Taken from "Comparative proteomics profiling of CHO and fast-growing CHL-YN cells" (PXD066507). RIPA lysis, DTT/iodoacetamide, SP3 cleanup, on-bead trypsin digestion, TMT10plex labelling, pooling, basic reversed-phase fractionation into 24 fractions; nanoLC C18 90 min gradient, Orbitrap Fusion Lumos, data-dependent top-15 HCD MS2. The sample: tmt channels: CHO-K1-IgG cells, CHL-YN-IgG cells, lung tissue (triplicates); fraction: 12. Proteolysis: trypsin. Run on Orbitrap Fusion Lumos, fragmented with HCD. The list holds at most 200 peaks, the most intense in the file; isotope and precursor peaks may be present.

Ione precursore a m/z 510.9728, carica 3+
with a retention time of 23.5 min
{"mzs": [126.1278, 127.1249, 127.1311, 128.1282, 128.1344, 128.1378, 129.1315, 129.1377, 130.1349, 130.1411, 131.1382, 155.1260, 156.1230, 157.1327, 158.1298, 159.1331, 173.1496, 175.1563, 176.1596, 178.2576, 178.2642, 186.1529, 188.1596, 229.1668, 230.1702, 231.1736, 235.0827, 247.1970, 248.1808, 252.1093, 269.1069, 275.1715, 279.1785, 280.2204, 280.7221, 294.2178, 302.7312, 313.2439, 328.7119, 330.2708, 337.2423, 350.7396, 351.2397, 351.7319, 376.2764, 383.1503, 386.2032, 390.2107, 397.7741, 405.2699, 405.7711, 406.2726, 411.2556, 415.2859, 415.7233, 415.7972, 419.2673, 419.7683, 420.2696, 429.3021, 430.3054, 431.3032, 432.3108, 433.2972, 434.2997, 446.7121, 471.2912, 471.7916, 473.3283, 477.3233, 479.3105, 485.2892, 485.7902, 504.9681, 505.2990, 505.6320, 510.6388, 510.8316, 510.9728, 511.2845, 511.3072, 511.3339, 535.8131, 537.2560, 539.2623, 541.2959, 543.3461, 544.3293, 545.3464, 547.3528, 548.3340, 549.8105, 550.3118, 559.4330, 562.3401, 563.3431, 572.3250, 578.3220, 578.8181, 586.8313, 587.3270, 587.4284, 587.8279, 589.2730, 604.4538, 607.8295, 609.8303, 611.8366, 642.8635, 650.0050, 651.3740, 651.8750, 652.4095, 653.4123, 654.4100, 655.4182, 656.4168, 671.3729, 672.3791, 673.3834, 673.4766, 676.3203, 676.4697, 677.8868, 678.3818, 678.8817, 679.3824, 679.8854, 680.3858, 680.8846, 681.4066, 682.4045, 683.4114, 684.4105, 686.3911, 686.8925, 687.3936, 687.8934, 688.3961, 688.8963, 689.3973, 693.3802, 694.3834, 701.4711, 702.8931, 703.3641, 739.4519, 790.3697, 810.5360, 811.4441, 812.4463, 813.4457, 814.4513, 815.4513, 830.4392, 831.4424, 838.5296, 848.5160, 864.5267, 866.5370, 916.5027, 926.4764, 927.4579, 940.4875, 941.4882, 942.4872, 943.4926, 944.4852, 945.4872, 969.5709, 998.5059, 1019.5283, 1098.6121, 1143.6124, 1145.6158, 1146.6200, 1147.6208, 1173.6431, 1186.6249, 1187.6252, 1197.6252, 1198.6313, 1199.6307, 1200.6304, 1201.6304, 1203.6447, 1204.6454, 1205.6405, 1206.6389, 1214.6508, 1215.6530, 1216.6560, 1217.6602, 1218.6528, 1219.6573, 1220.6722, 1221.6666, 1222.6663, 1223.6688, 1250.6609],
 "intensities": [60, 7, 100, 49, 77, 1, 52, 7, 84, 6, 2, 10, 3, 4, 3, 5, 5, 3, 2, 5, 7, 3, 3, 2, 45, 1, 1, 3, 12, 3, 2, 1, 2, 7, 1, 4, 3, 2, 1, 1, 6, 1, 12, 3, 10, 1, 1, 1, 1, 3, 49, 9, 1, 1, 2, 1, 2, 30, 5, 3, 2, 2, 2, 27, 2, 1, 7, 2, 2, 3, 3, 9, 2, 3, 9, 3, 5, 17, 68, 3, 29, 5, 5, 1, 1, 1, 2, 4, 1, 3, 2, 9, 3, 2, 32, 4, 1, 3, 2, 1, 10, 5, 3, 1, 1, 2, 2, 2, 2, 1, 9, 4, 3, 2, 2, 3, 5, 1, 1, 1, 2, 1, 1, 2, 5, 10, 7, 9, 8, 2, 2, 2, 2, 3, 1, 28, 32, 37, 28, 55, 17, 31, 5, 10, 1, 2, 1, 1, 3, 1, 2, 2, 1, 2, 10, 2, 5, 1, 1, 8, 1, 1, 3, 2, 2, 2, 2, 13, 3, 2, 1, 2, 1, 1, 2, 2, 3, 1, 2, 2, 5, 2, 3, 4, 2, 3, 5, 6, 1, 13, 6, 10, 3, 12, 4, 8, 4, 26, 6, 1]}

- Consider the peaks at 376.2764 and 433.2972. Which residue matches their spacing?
  Spacing 57.0208 -> glycine (G), residue mass 57.0215.

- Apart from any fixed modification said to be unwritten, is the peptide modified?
  Yes, list a TMT 6/10/11-plex tag on the N-terminus, a TMT 6/10/11-plex tag on K1 and a TMT 6/10/11-plex tag on K7.

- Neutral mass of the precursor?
  Neutral mass: 1529.897 Da; formula: (m/z − 1.00728) × 3.

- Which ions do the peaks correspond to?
  y(1) +K(tmt) = 376.2764; y(2) +G = 433.2972; y(3) +E = 562.3401; y(4) +M = 693.3802; y(5) +H = 830.4392; y(5)++ = 415.7233; y(6) +N = 944.4852; b(1) +(tmt)-K(tmt) = 587.4284; b(1)++ = 294.2178; b(2) +N = 701.4711; b(2)++ = 351.2397; b(3) +H = 838.5296; b(3)++ = 419.7683; b(4) +M = 969.5709; b(4)++ = 485.2892; b(5) +E = 1098.6121; b(5)++ = 549.8105; b(6)++ +G = 578.3220; y(2)-H2O = 415.2859; y(3)-H2O = 544.3293; y(6)-H2O = 926.4764; y(6)-NH3 = 927.4579; b(3)-NH3++ = 411.2556; b(5)-NH3++ = 541.2959; a(1) = 559.4330; a(2) = 673.4766; a(3) = 810.5360; parent-H2O+++ = 504.9681; parent-NH3+++ = 505.2990; parent+++ = 510.9728; NHM internal = 383.1503; whole tag = 230.1702; tag reporter = 126.1278; tag reporter = 127.1249; tag reporter = 127.1311; tag reporter = 128.1282; tag reporter = 128.1344; tag reporter = 128.1378; tag reporter = 129.1315; tag reporter = 129.1377; tag reporter = 130.1349; tag reporter = 130.1411; tag reporter = 131.1382; whole tag iso1 = 231.1736; b(3)++ iso1 = 420.2696; y(2) iso1 = 434.2997; b(4)++ iso1 = 485.7902; parent-NH3+++ iso1 = 505.6320; parent+++ iso1 = 511.3072; b(5)++ iso1 = 550.3118; y(3) iso1 = 563.3431; b(6)++ iso1 = 578.8181; y(4) iso1 = 694.3834; y(5) iso1 = 831.4424; y(6) iso1 = 945.4872

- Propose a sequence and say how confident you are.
  - (tmt)-K(tmt)NHMEGK(tmt), almost certain, 99%

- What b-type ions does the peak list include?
  b1, b2, b3, b4, b5 and b6.

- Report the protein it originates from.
  Bifunctional phosphoribosylaminoimidazole carboxylase/phosphoribosylaminoimidazole succinocarboxamide synthetase (Paics, A0A9J7F414), residues 90 to 96; the same sequence is also encoded elsewhere (other genes: 4).